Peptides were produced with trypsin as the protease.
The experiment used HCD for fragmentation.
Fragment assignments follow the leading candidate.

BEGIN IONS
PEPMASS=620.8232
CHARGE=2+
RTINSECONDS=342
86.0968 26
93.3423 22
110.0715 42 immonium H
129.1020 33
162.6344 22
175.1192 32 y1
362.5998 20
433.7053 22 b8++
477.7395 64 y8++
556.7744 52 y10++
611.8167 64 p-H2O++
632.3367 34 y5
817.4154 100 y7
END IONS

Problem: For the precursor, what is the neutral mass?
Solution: 1239.632 Da = 2 × (m/z − 1.00728).

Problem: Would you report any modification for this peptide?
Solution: No, nothing to report.

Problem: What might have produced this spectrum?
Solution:
  KGTHGQEQVTR, probability 99%

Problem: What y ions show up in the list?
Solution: y1, y5, y7, y8 and y10.

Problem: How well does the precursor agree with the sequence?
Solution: The calculated value is m/z 620.8233, and the resulting error is -0.1 ppm.

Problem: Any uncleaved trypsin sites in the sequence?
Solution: 1; cleavage was missed after K1.